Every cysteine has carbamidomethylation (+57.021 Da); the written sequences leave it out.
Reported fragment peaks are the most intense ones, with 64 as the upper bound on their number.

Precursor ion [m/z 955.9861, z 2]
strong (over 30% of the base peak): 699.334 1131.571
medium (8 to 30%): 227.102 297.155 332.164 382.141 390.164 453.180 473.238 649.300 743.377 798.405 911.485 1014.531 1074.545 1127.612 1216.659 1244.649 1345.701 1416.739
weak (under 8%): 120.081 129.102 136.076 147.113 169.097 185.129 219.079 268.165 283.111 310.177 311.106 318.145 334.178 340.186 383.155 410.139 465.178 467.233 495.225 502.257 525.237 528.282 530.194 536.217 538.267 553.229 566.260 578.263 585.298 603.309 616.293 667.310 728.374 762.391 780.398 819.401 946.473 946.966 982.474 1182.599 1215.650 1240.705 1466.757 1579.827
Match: IAM(+15.99)YATIGYIVPEYYK
Reliability: secure
Precursor error: +2.1 ppm | Cleavages seen: 13 of 15 | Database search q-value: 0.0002 | Stretches of unproven order: I1-A2, P12-E13
Peak identities: {"147.113": "y1", "310.177": "y2", "473.238": "y3", "699.334": "y5", "798.405": "y6", "911.485": "y7", "1074.545": "y8", "1131.571": "y9", "1244.649": "y10", "1345.701": "y11", "1416.739": "y12", "185.129": "b2", "332.164": "b3", "495.225": "b4", "566.260": "b5", "667.310": "b6", "780.398": "b7", "129.102": "y1-H2O", "268.165": "b3-CH4SO", "603.309": "b6-CH4SO", "649.300": "b6-H2O", "762.391": "b7-H2O", "819.401": "b8-H2O", "982.474": "b9-H2O", "467.233": "a4", "538.267": "a5", "946.966": "precursor-H2O++", "219.079": "internal-AM(+15.99)", "227.102": "internal-PE", "283.111": "internal-M(+15.99)Y-CO", "311.106": "internal-M(+15.99)Y", "334.178": "internal-IGY", "382.141": "internal-AM(+15.99)Y", "390.164": "internal-PEY", "453.180": "internal-AM(+15.99)YA", "553.229": "internal-PEYY", "136.076": "Imm-Y"}

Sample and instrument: For digestion, trypsin was used. Fragmentation: HCD.